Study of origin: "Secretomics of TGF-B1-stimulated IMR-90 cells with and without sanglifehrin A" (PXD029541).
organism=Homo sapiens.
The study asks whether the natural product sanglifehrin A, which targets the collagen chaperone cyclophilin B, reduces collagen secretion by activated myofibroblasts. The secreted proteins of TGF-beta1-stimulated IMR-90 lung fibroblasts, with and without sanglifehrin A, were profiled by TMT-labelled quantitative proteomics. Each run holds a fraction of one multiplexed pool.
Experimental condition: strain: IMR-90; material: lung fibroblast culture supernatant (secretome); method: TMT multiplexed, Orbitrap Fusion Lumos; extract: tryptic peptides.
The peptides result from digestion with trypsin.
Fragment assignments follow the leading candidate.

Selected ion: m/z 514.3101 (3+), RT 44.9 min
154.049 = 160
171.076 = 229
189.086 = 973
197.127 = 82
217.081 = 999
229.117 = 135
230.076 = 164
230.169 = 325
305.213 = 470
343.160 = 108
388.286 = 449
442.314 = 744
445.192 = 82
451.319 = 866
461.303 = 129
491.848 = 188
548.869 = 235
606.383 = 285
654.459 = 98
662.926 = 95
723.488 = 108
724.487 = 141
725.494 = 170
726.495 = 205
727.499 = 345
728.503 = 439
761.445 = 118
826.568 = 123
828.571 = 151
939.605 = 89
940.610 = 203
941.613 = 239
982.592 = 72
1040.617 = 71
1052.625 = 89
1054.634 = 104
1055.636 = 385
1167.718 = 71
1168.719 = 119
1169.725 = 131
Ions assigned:
y1	451.32
y2++	442.31
y3++	491.85
y4++	548.87
y5++	606.38
y6++	662.93
b2	217.08
b4	445.19
a2	189.09
int ID	229.12
int DN	230.08
int IDN	343.16
int DNVK(+304.21)	761.45
cleaved tag	305.21
Call: SEIDNVK(+304.21)K(+304.21)
How sure: confident
Modified residues: a TMTpro tag on K7 and a TMTpro tag on K8
Elemental formula: C55[13C]14H119N13[15N]4O21
Monoisotopic mass: 1539.9118 Da
Error: -2.1 ppm
Intensity explained: 54%
Bond coverage: 6 of 7
Species: Homo sapiens
Neutral mass: 1539.908 Da